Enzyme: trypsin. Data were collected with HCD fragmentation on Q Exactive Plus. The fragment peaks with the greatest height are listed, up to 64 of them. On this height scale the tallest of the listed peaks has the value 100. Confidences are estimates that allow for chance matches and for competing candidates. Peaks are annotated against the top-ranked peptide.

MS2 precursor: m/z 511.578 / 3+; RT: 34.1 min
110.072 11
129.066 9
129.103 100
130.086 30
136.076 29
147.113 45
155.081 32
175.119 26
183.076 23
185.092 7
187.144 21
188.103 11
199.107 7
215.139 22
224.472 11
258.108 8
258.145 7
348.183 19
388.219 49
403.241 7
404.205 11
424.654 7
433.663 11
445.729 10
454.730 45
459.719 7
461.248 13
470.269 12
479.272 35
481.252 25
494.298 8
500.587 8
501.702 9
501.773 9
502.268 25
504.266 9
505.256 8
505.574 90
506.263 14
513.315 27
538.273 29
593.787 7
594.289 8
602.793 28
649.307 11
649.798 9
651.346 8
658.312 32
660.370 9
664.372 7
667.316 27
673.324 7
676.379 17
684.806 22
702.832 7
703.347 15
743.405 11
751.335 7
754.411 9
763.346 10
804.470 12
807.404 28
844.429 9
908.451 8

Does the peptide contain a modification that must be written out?
No reportable modification.

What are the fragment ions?
y1 +K (147.113) | y6++ (388.219) | y7++ +D (445.729) | y8++ +A (481.252) | y9++ +N (538.273) | y10++ +E (602.793) | y11++ +E (667.316) | y12++ +A (702.832) | y1-H2O (129.103) | y1-NH3 (130.086) | y2-H2O (258.145) | y10-H2O++ (593.787) | y11-H2O++ (658.312) | b2-NH3 (183.076) | b12-H2O++ (684.806) | precursor-H2O+++ (505.574) | y10-H2O++ M+1 (594.289)

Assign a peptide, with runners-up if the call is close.
QAEENADERTLEK
Match probability: 0.99

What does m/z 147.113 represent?
m/z 147.113 is labelled y1, which refers to the last residue (K), charge 1+.

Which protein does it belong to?
IP13216p (tank, Q9VR33), residues 78 to 90.

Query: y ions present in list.
y1, y6, y7, y8, y9, y10, y11 and y12.